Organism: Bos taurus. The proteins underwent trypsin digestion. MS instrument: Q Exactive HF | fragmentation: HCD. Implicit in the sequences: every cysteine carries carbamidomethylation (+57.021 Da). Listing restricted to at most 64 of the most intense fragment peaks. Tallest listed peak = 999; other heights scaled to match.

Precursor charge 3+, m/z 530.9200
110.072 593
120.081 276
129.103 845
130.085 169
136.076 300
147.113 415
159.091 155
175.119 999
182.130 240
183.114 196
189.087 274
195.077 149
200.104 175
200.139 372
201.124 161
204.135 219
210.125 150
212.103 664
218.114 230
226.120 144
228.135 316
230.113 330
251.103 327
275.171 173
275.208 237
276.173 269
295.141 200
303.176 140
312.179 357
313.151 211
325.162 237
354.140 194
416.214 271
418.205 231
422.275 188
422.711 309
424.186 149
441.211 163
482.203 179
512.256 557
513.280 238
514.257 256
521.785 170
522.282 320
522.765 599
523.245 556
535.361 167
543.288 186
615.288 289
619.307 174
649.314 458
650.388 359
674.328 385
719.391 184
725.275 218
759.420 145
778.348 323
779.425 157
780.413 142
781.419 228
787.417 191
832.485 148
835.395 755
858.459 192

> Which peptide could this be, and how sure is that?
1. SEHQQDSEDLFKK, 99%

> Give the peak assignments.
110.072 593 H immonium
120.081 276 F immonium
129.103 845 y1-H2O
130.085 169 y1-NH3
136.076 300 ?
147.113 415 y1
159.091 155 ?
175.119 999 ?
182.130 240 ?
183.114 196 ?
189.087 274 a2
195.077 149 ?
200.104 175 ?
200.139 372 ?
201.124 161 ?
204.135 219 ?
210.125 150 ?
212.103 664 ?
218.114 230 ?
226.120 144 ?
228.135 316 ?
230.113 330 ?
251.103 327 ?
275.171 173 ?
275.208 237 y2
276.173 269 ?
295.141 200 ?
303.176 140 ?
312.179 357 ?
313.151 211 ?
325.162 237 ?
354.140 194 b3
416.214 271 ?
418.205 231 ?
422.275 188 y3
422.711 309 ?
424.186 149 ?
441.211 163 ?
482.203 179 b4
512.256 557 ?
513.280 238 ?
514.257 256 ?
521.785 170 ?
522.282 320 ?
522.765 599 ?
523.245 556 ?
535.361 167 y4
543.288 186 ?
615.288 289 ?
619.307 174 y10^2+
649.314 458 ?
650.388 359 y5
674.328 385 ?
719.391 184 ?
725.275 218 b6
759.420 145 ?
778.348 323 ?
779.425 157 y6
780.413 142 ?
781.419 228 ?
787.417 191 ?
832.485 148 ?
835.395 755 ?
858.459 192 ?

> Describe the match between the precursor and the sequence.
By calculation the m/z is 530.9180, which means an error of +3.8 ppm.